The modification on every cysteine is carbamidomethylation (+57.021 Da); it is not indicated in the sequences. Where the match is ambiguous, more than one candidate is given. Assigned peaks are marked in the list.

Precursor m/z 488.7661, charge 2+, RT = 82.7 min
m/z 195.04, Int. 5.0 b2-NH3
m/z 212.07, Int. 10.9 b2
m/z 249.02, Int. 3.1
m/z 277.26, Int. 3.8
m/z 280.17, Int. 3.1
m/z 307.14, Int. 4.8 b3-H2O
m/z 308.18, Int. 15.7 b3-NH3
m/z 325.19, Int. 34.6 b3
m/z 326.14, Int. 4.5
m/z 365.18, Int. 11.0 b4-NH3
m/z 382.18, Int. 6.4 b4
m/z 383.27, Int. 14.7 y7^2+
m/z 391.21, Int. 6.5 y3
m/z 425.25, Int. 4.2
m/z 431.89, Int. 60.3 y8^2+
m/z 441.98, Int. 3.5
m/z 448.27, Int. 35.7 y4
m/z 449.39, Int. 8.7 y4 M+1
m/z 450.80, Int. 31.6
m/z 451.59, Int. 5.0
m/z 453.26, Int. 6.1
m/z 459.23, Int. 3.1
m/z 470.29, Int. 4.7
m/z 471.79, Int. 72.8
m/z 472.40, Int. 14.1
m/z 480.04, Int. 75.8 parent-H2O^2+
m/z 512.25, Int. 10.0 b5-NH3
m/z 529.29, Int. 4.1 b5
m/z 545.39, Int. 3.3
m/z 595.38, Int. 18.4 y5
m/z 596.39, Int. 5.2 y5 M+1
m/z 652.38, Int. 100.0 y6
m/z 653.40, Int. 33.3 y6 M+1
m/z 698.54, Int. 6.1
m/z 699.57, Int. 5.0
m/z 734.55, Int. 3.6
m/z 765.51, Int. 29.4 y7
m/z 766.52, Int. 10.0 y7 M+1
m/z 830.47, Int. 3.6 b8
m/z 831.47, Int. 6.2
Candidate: NPIGFGPFK - 99%
PTMs: none; Elemental formula: C48H69N11O11; Share of listed intensity explained: 73%; Species: Thermaerobacillus caldiproteolyticus; Residues whose order the peaks leave open: P7-F8

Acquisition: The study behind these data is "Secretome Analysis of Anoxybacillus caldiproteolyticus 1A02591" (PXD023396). Source organism: Thermaerobacillus caldiproteolyticus. Culture supernatant after 12 h at 55°C in casein medium; proteins precipitated with TCA/acetone, denatured in guanidine-HCl, reduced, alkylated, trypsin digested, ZipTip C18 desalted; LC-MS/MS on LTQ Orbitrap Elite. Sample conditions: strain: 1A02591; material: culture supernatant (secretome); medium: casein medium (0.3% casein, 0.2% yeast extract, artificial seawater, pH 7.5); time: 12 h growth at 55°C; extract: TCA/acetone precipitated proteins, trypsin digest; genome: JAEILW000000000. Digestion of the proteins employed trypsin. Precursors were fragmented using CID; instrument: LTQ Orbitrap Elite. MS2 resolution: low (0.5 m/z tolerance).